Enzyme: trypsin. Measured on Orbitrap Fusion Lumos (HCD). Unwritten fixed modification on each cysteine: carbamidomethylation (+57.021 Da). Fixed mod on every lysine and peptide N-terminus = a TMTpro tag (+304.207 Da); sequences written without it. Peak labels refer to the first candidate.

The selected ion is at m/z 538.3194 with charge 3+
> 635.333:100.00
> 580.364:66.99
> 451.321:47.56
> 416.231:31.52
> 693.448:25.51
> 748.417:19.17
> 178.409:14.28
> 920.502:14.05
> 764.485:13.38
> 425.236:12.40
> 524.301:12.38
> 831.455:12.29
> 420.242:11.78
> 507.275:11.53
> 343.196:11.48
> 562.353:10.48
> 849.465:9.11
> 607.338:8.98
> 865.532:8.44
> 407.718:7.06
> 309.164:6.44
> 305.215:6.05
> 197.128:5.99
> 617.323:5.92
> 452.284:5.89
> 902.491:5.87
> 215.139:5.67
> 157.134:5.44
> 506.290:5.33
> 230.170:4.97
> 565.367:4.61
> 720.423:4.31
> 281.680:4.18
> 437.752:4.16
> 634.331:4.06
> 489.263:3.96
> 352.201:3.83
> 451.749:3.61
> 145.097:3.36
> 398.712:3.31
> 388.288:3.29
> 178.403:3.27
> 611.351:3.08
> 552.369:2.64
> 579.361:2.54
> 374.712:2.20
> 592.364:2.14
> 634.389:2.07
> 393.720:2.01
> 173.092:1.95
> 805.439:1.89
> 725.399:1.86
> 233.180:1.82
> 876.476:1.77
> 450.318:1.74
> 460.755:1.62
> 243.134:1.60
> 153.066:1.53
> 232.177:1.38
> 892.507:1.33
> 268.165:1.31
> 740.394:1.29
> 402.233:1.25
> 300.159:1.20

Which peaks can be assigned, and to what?
451.321 → y1 +K
580.364 → y2 +E
693.448 → y3 +I
764.485 → y4 +A
865.532 → y5 +T
420.242 → b1 +D
507.275 → b2 +S
635.333 → b3 +Q
748.417 → b4 +I
849.465 → b5 +T
920.502 → b6 +A
562.353 → y2-H2O
281.680 → y2-H2O^2
489.263 → b2-H2O
617.323 → b3-H2O
831.455 → b5-H2O
902.491 → b6-H2O
607.338 → a3
720.423 → a4
892.507 → a6
145.097 → int TA-CO
173.092 → int TA
197.128 → int IT-H2O
215.139 → int IT
243.134 → int IE
343.196 → int QIT
305.215 → intact tag

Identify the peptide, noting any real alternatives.
DSQITAIEK
Estimated probability: 99%